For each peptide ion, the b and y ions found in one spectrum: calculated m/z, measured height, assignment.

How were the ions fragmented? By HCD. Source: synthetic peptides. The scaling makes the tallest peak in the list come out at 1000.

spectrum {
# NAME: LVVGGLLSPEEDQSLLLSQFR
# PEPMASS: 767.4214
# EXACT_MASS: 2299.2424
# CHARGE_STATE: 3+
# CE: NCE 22
|| idx || m/e || norm. int. || annotation ||
|| 1 || 537.278 || 1000 || y4 ||
|| 2 || 650.362 || 757 || y5 ||
|| 3 || 763.446 || 722 || y6 ||
|| 4 || 739.471 || 281 || b8 ||
|| 5 || 450.246 || 233 || y3 ||
|| 6 || 652.439 || 208 || b7 ||
|| 7 || 322.187 || 196 || y2 ||
|| 8 || 781.396 || 195 || y13²⁺ ||
|| 9 || 963.562 || 140 || y8 ||
|| 10 || 175.119 || 130 || y1 ||
|| 11 || 213.160 || 108 || b2 ||
|| 12 || 876.530 || 101 || y7 ||
|| 13 || 824.912 || 99 || y14²⁺ ||
|| 14 || 382.227 || 88 || y6²⁺ ||
|| 15 || 539.355 || 80 || b6 ||
}

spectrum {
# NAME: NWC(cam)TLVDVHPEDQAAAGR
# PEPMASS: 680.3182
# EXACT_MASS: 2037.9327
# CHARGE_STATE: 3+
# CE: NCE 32
|| idx || m/e || norm. int. || annotation ||
|| 1 || 914.433 || 1000 || y9 ||
|| 2 || 869.912 || 283 || y16²⁺ ||
|| 3 || 789.897 || 250 || y15²⁺ ||
|| 4 || 1051.492 || 230 || y10 ||
|| 5 || 682.831 || 207 || y13²⁺ ||
|| 6 || 301.130 || 189 || b2 ||
|| 7 || 526.249 || 167 || y10²⁺ ||
|| 8 || 573.310 || 156 || y6 ||
|| 9 || 739.373 || 136 || y14²⁺ ||
|| 10 || 633.297 || 116 || y12²⁺ ||
|| 11 || 457.720 || 111 || y9²⁺ ||
|| 12 || 575.784 || 111 || y11²⁺ ||
|| 13 || 461.160 || 92 || b3 ||
|| 14 || 688.337 || 91 || y7 ||
|| 15 || 1265.587 || 83 || y12 ||
|| 16 || 1150.560 || 62 || y11 ||
|| 17 || 817.380 || 54 || y8 ||
|| 18 || 175.119 || 45 || y1 ||
|| 19 || 445.252 || 36 || y5 ||
|| 20 || 374.215 || 33 || y4 ||
|| 21 || 303.178 || 26 || y3 ||
|| 22 || 1364.655 || 23 || y13 ||
|| 23 || 232.140 || 16 || y2 ||
|| 24 || 904.407 || 9 || b16²⁺ ||
|| 25 || 1477.739 || 7 || y14 ||
}

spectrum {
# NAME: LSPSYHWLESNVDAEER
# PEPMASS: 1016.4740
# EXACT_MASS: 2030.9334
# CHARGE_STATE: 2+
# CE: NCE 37
|| idx || m/e || norm. int. || annotation ||
|| 1 || 504.241 || 1000 || y4 ||
|| 2 || 1161.538 || 979 || y10 ||
|| 3 || 1347.618 || 900 || y11 ||
|| 4 || 919.412 || 518 || y8 ||
|| 5 || 1048.454 || 487 || y9 ||
|| 6 || 304.162 || 421 || y2 ||
|| 7 || 175.119 || 360 || y1 ||
|| 8 || 1484.676 || 254 || y12 ||
|| 9 || 619.268 || 143 || y5 ||
|| 10 || 685.330 || 120 || b6 ||
|| 11 || 201.123 || 72 || b2 ||
|| 12 || 832.380 || 64 || y7 ||
|| 13 || 718.337 || 60 || y6 ||
|| 14 || 742.842 || 53 || y12²⁺ ||
|| 15 || 871.410 || 47 || b7 ||
|| 16 || 1113.536 || 45 || b9 ||
}

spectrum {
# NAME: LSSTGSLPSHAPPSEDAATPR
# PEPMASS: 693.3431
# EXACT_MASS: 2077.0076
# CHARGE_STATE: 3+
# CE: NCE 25
|| idx || m/e || norm. int. || annotation ||
|| 1 || 939.453 || 1000 || y19²⁺ ||
|| 2 || 716.844 || 945 || y14²⁺ ||
|| 3 || 845.413 || 762 || y17²⁺ ||
|| 4 || 520.754 || 721 || y10²⁺ ||
|| 5 || 982.969 || 520 || y20²⁺ ||
|| 6 || 201.123 || 507 || b2 ||
|| 7 || 895.937 || 425 || y18²⁺ ||
|| 8 || 1040.501 || 358 || y10 ||
|| 9 || 846.395 || 329 || y8 ||
|| 10 || 816.902 || 225 || y16²⁺ ||
|| 11 || 773.386 || 220 || y15²⁺ ||
|| 12 || 943.448 || 163 || y9 ||
|| 13 || 1038.521 || 142 || b11 ||
|| 14 || 630.321 || 101 || y6 ||
|| 15 || 624.802 || 97 || y12²⁺ ||
|| 16 || 519.764 || 82 || b11²⁺ ||
|| 17 || 646.341 || 70 || b7 ||
|| 18 || 444.257 || 59 || y4 ||
|| 19 || 515.294 || 56 || y5 ||
|| 20 || 389.203 || 50 || b4 ||
|| 21 || 272.172 || 48 || y2 ||
}

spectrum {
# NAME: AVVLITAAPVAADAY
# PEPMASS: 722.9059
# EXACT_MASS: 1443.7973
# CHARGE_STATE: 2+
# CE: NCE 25
|| idx || m/e || norm. int. || annotation ||
|| 1 || 383.265 || 1000 || b4 ||
|| 2 || 496.349 || 946 || b5 ||
|| 3 || 706.341 || 850 || y7 ||
|| 4 || 739.471 || 720 || b8 ||
|| 5 || 270.181 || 558 || b3 ||
|| 6 || 182.081 || 519 || y1 ||
|| 7 || 253.118 || 446 || y2 ||
|| 8 || 777.378 || 334 || y8 ||
|| 9 || 597.397 || 295 || b6 ||
|| 10 || 949.463 || 264 || y10 ||
|| 11 || 668.434 || 259 || b7 ||
|| 12 || 171.113 || 151 || b2 ||
|| 13 || 510.219 || 146 || y5 ||
|| 14 || 368.145 || 133 || y3 ||
|| 15 || 935.592 || 100 || b10 ||
|| 16 || 1006.630 || 83 || b11 ||
|| 17 || 1192.694 || 81 || b13 ||
|| 18 || 439.182 || 80 || y4 ||
|| 19 || 848.415 || 78 || y9 ||
|| 20 || 1062.547 || 70 || y11 ||
|| 21 || 1077.667 || 59 || b12 ||
|| 22 || 1263.731 || 46 || b14 ||
|| 23 || 836.524 || 40 || b9 ||
|| 24 || 1175.631 || 28 || y12 ||
|| 25 || 609.288 || 16 || y6 ||
}

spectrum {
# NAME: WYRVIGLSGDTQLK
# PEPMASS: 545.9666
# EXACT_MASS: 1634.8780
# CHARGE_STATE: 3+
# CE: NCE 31
|| idx || m/e || norm. int. || annotation ||
|| 1 || 748.384 || 1000 || y7 ||
|| 2 || 775.425 || 712 || b6 ||
|| 3 || 661.352 || 659 || y6 ||
|| 4 || 725.407 || 515 || y13²⁺ ||
|| 5 || 489.303 || 308 || y4 ||
|| 6 || 888.509 || 254 || b7 ||
|| 7 || 604.330 || 228 || y5 ||
|| 8 || 918.489 || 202 || y9 ||
|| 9 || 605.319 || 185 || b4 ||
|| 10 || 643.875 || 168 || y12²⁺ ||
|| 11 || 147.113 || 147 || y1 ||
|| 12 || 260.197 || 126 || y2 ||
|| 13 || 718.404 || 115 || b5 ||
|| 14 || 374.695 || 112 || y7²⁺ ||
|| 15 || 506.251 || 84 || b3 ||
|| 16 || 303.163 || 29 || b4²⁺ ||
|| 17 || 745.394 || 23 || b13²⁺ ||
|| 18 || 975.541 || 23 || b8 ||
|| 19 || 574.298 || 22 || b10²⁺ ||
|| 20 || 359.705 || 18 || b5²⁺ ||
|| 21 || 488.274 || 16 || b8²⁺ ||
|| 22 || 624.822 || 6 || b11²⁺ ||
|| 23 || 350.150 || 6 || b2 ||
}

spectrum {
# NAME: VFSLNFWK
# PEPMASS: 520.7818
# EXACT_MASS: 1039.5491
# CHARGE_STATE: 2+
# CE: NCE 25
|| idx || m/e || norm. int. || annotation ||
|| 1 || 794.420 || 1000 || y6 ||
|| 2 || 941.488 || 262 || y7 ||
|| 3 || 247.144 || 262 || b2 ||
|| 4 || 707.388 || 73 || y5 ||
|| 5 || 594.303 || 66 || y4 ||
|| 6 || 471.248 || 65 || y7²⁺ ||
|| 7 || 333.192 || 38 || y2 ||
|| 8 || 334.176 || 29 || b3 ||
|| 9 || 147.113 || 21 || y1 ||
|| 10 || 480.261 || 20 || y3 ||
|| 11 || 397.713 || 7 || y6²⁺ ||
|| 12 || 561.303 || 2 || b5 ||
}

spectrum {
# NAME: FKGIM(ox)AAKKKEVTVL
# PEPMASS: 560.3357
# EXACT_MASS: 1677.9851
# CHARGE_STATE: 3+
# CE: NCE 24
|| idx || m/e || norm. int. || annotation ||
|| 1 || 560.329 || 1000 || y5 ||
|| 2 || 560.339 || 1000 || b10²⁺ ||
|| 3 || 702.418 || 93 || y13²⁺ ||
|| 4 || 276.171 || 32 || b2 ||
|| 5 || 774.453 || 24 || b14²⁺ ||
|| 6 || 132.102 || 20 || y1 ||
|| 7 || 231.170 || 13 || y2 ||
|| 8 || 724.918 || 13 || b13²⁺ ||
|| 9 || 766.466 || 8 || y14²⁺ ||
|| 10 || 674.394 || 8 || b12²⁺ ||
|| 11 || 673.907 || 3 || y12²⁺ ||
|| 12 || 617.365 || 2 || y11²⁺ ||
|| 13 || 332.218 || 2 || y3 ||
|| 14 || 408.763 || 1 || y7²⁺ ||
|| 15 || 816.519 || 1 || y7 ||
|| 16 || 496.292 || 1 || b9²⁺ ||
|| 17 || 688.424 || 1 || y6 ||
|| 18 || 735.386 || 1 || b7 ||
|| 19 || 446.276 || 1 || b4 ||
|| 20 || 333.192 || 1 || b3 ||
|| 21 || 472.811 || 1 || y8²⁺ ||
|| 22 || 664.349 || 1 || b6 ||
|| 23 || 368.197 || 1 || b7²⁺ ||
|| 24 || 944.614 || 1 || y8 ||
|| 25 || 624.860 || 1 || b11²⁺ ||
|| 26 || 863.481 || 1 || b8 ||
|| 27 || 332.678 || 1 || b6²⁺ ||
|| 28 || 431.286 || 1 || y4 ||
|| 29 || 543.848 || 1 || y10²⁺ ||
|| 30 || 297.159 || 1 || b5²⁺ ||
|| 31 || 432.244 || 1 || b8²⁺ ||
|| 32 || 508.329 || 1 || y9²⁺ ||
}

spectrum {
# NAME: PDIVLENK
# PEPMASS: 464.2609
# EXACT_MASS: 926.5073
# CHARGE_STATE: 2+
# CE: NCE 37
|| idx || m/e || norm. int. || annotation ||
|| 1 || 213.087 || 1000 || b2 ||
|| 2 || 261.156 || 521 || y2 ||
|| 3 || 326.171 || 415 || b3 ||
|| 4 || 503.282 || 321 || y4 ||
|| 5 || 602.351 || 179 || y5 ||
|| 6 || 390.198 || 155 || y3 ||
|| 7 || 147.113 || 129 || y1 ||
|| 8 || 830.462 || 121 || y7 ||
|| 9 || 425.239 || 117 || b4 ||
|| 10 || 715.435 || 82 || y6 ||
|| 11 || 538.324 || 19 || b5 ||
|| 12 || 667.366 || 4 || b6 ||
}

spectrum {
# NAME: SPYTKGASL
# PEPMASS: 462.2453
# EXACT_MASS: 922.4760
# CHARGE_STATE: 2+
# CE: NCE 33
|| idx || m/e || norm. int. || annotation ||
|| 1 || 739.398 || 1000 || y7 ||
|| 2 || 418.729 || 912 || y8²⁺ ||
|| 3 || 576.335 || 826 || y6 ||
|| 4 || 185.092 || 442 || b2 ||
|| 5 || 475.287 || 378 || y5 ||
|| 6 || 219.134 || 277 || y2 ||
|| 7 || 132.102 || 270 || y1 ||
|| 8 || 705.357 || 139 || b7 ||
|| 9 || 836.451 || 86 || y8 ||
|| 10 || 792.389 || 69 || b8 ||
|| 11 || 348.155 || 58 || b3 ||
|| 12 || 449.203 || 50 || b4 ||
|| 13 || 353.182 || 49 || b7²⁺ ||
|| 14 || 634.320 || 37 || b6 ||
|| 15 || 370.203 || 25 || y7²⁺ ||
|| 16 || 347.193 || 24 || y4 ||
|| 17 || 396.698 || 16 || b8²⁺ ||
|| 18 || 290.171 || 10 || y3 ||
}